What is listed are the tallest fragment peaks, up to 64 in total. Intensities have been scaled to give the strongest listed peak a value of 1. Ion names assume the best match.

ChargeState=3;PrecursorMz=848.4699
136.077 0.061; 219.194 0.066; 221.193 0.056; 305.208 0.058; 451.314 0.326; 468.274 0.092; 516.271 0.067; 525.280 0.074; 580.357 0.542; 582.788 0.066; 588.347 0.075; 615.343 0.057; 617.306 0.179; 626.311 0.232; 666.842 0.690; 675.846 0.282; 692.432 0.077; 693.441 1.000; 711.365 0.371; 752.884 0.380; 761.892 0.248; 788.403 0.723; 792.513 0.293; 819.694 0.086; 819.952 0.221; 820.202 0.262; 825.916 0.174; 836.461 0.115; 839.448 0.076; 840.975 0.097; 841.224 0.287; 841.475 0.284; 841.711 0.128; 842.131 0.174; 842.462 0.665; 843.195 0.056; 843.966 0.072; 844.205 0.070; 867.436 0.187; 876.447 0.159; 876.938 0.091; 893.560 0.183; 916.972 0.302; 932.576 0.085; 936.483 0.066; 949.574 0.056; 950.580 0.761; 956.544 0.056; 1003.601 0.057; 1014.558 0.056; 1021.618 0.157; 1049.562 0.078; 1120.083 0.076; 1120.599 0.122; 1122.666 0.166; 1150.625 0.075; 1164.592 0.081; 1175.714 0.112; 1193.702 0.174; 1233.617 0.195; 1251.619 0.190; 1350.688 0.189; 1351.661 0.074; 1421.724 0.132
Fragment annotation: y3 = 693.441, y6 = 950.580, p-18^3 = 842.462, y2 = 580.357, y1 = 451.314, y4 = 792.513, b8-18 = 1233.617, b8 = 1251.619, b9 = 1350.688, y5 = 893.560, y9 = 1193.702, y8 = 1122.666, y7 = 1021.618, b10 = 1421.724, b1 = 468.274, y6-18 = 932.576, b7 = 1164.592, b6 = 1049.562, y9-18^2 = 588.347, b5 = 936.483, immonium Y = 136.077, b2 = 615.343, y7-18 = 1003.601
Suggested sequence: [iTRAQ8plex]-YFFSSIDSVATAGTVIEK[iTRAQ8plex]
Confidence: firm
Elemental formula: C103[13C]14H183N25[15N]2O35 | Precursor mass error: +3.9 ppm | Bonds covered: 15 of 17 | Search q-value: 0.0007 | Source protein: Uncharacterized protein (PHATRDRAFT_48121, B7G621) | Residues: 1706-1723 | Protein's organism: Phaeodactylum tricornutum | Residues the ladder does not order: F3-S5

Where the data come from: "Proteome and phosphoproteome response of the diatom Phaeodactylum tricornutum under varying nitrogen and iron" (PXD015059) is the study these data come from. Taxon: Phaeodactylum tricornutum. Protease used: trypsin. The mass spectrometer was LTQ Orbitrap Velos.